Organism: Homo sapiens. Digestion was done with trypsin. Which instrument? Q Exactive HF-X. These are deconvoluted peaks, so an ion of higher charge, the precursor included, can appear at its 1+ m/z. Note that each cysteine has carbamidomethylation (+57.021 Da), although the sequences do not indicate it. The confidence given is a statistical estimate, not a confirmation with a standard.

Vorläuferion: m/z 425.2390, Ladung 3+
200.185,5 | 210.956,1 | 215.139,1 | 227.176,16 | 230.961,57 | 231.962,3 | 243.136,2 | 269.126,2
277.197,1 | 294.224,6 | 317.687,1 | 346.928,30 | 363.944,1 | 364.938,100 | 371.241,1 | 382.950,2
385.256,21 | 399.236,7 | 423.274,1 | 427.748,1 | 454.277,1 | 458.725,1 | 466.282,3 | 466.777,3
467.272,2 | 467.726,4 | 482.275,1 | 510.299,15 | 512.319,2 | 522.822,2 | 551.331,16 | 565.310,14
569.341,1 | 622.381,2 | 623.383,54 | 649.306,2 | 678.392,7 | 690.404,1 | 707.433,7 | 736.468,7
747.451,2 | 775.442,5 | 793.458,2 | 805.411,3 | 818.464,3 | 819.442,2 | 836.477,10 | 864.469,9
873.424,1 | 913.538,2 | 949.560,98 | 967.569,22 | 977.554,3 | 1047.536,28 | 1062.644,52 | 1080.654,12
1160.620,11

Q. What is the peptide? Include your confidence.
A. LLLERPS(+79.97)PIR (near certain)

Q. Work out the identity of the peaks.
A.
215.14 internal LE-CO
227.18 b2
243.14 internal LE
385.26 y3
399.24 internal LER
454.28 y4-H3PO4
458.73 y7-H2O(2+)
467.73 y7(2+)
512.32 internal LLER
551.33 y5-H3PO4
649.31 y5
707.43 y6-H3PO4
805.41 y6
836.48 y7-H3PO4
949.56 y8-H3PO4
1047.54 y8
1062.64 y9-H3PO4
1160.62 y9

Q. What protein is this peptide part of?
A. RNA-binding protein 15 (RBM15, Q96T37), residues 694 to 703.

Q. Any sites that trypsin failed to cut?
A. None.